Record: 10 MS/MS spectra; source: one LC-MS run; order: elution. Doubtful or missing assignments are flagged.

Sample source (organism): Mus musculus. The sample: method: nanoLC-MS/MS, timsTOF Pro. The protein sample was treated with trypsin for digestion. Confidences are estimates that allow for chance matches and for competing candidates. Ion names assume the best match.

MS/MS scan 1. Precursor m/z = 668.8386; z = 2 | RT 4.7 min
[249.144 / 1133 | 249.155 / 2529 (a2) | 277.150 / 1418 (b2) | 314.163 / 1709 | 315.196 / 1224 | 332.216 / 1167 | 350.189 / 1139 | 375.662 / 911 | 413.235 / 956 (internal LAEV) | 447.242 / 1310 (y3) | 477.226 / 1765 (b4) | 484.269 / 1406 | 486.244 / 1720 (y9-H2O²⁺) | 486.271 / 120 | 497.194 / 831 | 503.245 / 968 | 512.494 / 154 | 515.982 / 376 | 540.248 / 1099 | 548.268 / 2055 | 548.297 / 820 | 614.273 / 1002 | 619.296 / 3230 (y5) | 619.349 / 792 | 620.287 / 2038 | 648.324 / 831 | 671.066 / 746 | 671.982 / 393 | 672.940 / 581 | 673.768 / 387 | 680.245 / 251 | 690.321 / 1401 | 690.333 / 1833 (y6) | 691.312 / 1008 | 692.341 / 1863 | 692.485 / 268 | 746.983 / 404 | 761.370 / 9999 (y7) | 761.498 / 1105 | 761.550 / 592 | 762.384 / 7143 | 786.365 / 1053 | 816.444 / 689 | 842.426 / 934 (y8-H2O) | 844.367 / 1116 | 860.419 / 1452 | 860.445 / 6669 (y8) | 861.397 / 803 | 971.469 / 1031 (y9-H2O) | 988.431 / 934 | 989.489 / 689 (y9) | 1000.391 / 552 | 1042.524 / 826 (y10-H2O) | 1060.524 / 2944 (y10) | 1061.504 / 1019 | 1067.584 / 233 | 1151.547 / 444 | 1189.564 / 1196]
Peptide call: YLAEVAAGDD(+57.02)KK
ID confidence: possible
Runners-up: YLAEVAAGDDK(+57.02)K (unlikely); YLAEVAAGD(+57.02)DKK (unlikely)
Too few site-determining ions to place the modification firmly.

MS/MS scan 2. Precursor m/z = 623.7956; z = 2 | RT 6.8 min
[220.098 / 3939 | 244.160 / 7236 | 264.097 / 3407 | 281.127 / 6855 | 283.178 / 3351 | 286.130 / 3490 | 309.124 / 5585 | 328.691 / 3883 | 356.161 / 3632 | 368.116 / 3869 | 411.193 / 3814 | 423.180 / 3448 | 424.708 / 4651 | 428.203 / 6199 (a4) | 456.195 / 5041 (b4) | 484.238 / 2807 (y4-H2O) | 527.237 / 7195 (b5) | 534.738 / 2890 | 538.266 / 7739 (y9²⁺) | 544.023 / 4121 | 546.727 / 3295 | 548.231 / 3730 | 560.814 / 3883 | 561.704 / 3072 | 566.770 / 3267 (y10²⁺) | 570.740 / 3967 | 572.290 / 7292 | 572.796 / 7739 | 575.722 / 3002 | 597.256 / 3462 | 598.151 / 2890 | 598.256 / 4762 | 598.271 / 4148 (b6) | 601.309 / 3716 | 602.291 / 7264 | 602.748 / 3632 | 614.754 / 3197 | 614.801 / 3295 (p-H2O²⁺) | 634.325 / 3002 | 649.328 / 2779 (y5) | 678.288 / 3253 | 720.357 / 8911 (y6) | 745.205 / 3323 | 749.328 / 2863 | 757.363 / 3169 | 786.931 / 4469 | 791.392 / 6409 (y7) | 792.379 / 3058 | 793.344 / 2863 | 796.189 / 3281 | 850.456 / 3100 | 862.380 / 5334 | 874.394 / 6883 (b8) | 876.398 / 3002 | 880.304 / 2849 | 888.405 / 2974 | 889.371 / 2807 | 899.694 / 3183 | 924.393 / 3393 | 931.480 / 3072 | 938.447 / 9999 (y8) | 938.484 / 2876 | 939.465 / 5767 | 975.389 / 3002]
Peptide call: (+57.02)-GGHFAAFEEPK
ID confidence: probable
Modifications: carbamidomethylation on the N-terminus
Share of listed intensity explained: 27%
Protein's organism: Mus musculus

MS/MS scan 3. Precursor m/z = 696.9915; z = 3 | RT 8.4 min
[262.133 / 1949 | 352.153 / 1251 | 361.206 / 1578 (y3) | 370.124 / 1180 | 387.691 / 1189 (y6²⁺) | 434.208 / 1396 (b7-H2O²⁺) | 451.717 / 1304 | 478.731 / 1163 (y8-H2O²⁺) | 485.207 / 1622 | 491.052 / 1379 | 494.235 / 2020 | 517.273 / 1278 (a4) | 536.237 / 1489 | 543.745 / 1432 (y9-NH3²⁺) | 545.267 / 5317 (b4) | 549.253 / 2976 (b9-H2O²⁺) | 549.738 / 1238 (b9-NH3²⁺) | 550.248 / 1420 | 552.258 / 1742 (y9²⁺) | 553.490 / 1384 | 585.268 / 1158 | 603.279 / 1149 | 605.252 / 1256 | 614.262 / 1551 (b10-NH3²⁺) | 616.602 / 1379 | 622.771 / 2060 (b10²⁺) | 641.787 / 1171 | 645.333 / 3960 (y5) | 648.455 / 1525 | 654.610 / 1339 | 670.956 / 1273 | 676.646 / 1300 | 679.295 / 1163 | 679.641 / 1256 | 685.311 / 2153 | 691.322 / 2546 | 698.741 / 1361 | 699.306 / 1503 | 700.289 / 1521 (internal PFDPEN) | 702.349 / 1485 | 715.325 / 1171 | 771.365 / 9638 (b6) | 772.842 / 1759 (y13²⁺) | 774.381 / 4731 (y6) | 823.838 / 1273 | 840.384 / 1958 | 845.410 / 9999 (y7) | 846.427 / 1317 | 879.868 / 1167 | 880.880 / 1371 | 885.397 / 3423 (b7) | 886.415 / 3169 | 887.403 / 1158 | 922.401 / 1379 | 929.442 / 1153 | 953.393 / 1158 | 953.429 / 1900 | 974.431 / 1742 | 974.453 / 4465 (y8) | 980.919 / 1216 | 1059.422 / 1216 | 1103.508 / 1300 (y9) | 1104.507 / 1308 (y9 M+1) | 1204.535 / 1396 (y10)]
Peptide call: (+57.02)-KPFDPENTEEAEFHVDK
ID confidence: possible
Runners-up: KPFD(+57.02)PENTEEAEFHVDK (unlikely)
Too few site-determining ions to place the modification firmly.

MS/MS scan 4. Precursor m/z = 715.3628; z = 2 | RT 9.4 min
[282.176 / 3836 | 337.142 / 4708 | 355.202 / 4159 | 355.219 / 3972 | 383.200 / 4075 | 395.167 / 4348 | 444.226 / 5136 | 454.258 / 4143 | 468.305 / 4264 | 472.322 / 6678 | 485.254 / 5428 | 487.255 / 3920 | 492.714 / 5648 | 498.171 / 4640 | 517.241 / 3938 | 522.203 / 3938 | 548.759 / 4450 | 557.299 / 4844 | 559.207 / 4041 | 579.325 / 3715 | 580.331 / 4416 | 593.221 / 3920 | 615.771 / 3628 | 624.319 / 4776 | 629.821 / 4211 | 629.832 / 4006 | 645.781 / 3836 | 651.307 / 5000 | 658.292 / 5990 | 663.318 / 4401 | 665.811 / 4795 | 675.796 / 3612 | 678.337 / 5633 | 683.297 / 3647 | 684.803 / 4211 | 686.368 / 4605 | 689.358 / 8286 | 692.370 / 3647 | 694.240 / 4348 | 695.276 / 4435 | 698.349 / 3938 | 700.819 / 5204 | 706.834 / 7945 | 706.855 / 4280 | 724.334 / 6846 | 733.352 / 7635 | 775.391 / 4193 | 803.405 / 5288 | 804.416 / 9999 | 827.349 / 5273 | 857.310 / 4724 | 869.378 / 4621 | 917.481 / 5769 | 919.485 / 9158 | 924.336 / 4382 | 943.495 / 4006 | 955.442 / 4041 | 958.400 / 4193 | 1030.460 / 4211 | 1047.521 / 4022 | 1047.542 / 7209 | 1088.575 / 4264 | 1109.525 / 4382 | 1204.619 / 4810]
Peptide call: unidentified

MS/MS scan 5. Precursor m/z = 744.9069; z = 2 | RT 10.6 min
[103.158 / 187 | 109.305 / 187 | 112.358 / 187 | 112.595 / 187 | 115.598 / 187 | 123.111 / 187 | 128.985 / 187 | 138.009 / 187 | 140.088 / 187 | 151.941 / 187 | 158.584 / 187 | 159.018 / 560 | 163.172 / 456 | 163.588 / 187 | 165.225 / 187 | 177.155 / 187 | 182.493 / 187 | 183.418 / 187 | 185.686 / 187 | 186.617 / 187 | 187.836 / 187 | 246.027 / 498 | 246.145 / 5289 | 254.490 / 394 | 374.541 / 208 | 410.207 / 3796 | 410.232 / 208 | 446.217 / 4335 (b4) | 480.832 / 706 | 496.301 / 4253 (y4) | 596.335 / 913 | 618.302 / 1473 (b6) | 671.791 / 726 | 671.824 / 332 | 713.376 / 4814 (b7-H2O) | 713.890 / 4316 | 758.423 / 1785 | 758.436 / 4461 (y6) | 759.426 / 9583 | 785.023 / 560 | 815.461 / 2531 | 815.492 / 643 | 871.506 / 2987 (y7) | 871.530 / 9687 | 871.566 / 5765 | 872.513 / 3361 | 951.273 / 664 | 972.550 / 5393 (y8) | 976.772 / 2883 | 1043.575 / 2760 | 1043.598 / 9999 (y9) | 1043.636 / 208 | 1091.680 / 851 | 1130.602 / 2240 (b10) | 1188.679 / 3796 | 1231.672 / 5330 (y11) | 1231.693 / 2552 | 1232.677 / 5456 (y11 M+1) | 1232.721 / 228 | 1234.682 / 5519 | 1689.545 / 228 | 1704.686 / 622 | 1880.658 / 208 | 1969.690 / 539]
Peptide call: (+57.02)-TVTSATIVYHLAR
ID confidence: possible

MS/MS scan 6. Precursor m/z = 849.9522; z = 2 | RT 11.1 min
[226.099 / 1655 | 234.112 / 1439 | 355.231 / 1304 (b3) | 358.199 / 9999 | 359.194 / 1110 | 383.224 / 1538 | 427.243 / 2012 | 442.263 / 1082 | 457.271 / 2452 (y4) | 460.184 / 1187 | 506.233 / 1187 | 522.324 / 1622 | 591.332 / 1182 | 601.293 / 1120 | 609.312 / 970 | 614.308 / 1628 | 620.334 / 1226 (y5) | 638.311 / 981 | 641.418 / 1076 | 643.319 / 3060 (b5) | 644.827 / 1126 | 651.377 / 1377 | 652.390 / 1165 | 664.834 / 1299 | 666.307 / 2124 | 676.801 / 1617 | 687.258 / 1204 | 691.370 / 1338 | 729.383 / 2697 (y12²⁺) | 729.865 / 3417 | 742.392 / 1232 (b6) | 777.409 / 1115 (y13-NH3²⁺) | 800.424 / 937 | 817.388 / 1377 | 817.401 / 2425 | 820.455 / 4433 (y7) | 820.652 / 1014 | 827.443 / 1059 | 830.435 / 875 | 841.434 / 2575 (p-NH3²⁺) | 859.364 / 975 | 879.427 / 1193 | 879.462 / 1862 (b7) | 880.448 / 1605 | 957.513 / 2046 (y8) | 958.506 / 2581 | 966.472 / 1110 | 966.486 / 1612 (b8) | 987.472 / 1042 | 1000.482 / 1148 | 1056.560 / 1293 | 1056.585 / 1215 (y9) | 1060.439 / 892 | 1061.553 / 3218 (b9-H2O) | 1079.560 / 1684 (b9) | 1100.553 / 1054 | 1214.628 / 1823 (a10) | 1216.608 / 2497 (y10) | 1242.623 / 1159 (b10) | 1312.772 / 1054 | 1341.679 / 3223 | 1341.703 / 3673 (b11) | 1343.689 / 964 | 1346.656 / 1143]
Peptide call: (+57.02)-ALLQC(+57.02)VHSIYVPNK
ID confidence: likely

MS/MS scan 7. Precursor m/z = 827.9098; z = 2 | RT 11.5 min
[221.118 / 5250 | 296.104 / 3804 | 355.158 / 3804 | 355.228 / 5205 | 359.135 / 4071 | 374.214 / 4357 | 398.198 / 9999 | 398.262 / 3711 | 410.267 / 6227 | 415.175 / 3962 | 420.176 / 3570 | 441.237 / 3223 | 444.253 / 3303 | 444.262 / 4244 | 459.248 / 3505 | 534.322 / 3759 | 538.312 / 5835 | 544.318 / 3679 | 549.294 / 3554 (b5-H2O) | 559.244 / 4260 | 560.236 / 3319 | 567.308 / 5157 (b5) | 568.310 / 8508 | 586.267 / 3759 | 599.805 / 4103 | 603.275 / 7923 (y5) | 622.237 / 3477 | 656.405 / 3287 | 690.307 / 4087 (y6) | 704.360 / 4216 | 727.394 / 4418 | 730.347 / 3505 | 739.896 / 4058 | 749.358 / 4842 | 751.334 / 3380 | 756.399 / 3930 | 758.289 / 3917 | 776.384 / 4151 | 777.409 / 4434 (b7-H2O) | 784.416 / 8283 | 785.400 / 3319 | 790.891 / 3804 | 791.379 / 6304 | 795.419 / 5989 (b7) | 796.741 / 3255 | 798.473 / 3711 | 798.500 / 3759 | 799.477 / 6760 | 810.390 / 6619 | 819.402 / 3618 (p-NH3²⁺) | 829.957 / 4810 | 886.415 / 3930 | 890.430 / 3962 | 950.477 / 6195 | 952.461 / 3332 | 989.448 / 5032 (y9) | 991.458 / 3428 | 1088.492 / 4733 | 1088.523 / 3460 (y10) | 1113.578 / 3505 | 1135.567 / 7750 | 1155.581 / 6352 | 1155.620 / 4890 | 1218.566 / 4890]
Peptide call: (+57.02)-GPLLEVEAVSPSEDR
ID confidence: unlikely

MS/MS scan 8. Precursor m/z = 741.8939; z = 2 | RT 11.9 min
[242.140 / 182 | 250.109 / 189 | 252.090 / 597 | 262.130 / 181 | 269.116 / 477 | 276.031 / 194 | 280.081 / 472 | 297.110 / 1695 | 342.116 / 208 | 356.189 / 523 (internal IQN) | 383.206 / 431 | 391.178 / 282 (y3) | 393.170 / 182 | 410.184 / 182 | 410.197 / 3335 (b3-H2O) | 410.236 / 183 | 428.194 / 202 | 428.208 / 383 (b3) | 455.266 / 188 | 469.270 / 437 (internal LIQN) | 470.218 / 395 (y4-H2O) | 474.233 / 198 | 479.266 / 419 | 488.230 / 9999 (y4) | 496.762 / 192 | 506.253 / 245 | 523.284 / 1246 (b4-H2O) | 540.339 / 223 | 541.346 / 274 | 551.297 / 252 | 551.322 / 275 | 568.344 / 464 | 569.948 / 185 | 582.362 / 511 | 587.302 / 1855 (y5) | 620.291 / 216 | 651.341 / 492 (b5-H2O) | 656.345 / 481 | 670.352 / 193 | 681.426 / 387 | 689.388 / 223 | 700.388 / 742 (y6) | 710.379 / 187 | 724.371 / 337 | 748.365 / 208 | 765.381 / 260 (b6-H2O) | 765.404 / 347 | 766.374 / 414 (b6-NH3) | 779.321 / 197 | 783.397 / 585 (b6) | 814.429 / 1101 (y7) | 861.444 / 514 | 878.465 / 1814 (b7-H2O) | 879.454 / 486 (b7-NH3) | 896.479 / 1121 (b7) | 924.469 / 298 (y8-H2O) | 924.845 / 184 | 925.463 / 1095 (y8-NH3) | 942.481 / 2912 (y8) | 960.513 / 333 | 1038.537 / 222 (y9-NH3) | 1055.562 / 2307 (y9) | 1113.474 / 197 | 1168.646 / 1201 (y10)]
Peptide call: E(+57.02)QLIQNLVPEDK
ID confidence: possible
Runners-up: (+57.02)-EQLIQNLVPEDK (unlikely)
Too few site-determining ions to place the modification firmly.

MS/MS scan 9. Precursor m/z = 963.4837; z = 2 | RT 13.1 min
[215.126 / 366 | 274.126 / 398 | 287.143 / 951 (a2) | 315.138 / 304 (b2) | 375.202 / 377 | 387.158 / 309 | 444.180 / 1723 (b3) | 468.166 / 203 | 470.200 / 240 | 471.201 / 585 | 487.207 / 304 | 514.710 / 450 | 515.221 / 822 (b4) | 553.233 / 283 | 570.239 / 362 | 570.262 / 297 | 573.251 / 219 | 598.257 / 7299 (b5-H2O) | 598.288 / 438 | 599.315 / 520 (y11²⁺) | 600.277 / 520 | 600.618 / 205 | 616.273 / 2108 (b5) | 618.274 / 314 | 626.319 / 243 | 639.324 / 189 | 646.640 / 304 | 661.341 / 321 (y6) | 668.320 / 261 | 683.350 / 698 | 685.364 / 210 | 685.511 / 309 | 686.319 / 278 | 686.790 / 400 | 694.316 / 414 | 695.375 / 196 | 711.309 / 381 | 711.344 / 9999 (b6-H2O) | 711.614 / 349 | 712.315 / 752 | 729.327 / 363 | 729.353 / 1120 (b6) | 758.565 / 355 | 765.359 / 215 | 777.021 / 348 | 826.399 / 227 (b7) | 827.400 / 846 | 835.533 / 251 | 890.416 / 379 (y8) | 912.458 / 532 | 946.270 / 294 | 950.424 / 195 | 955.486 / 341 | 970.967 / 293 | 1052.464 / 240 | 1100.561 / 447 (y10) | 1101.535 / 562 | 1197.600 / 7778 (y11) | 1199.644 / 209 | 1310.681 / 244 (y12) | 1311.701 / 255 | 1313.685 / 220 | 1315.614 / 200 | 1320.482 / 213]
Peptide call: (+57.02)-AWEATLPPLNDSVQAEK
ID confidence: possible

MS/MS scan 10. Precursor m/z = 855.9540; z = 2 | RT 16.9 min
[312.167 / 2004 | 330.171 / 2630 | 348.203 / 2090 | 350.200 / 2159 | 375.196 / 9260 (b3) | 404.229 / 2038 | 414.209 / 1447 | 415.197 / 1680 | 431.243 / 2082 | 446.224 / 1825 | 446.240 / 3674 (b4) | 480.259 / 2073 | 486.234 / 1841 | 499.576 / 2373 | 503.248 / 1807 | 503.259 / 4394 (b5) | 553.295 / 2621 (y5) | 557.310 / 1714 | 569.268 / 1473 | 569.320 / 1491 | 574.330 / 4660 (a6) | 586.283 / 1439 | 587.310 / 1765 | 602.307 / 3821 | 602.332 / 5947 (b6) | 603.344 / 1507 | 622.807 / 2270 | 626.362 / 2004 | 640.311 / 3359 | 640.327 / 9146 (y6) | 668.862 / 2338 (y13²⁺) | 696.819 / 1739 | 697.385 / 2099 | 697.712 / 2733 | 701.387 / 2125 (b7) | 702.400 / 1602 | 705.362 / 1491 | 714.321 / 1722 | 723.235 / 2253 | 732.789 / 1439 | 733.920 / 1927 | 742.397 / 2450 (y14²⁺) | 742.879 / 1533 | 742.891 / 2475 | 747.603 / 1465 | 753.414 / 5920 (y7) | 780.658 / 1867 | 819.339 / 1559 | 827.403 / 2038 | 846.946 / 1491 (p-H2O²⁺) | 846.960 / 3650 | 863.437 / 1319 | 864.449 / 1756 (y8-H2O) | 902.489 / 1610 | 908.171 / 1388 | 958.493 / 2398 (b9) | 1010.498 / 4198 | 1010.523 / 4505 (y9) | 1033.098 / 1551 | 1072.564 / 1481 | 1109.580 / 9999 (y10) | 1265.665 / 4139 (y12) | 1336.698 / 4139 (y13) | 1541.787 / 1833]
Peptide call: (+57.02)-LGFAGVVQEISFGTTK
ID confidence: likely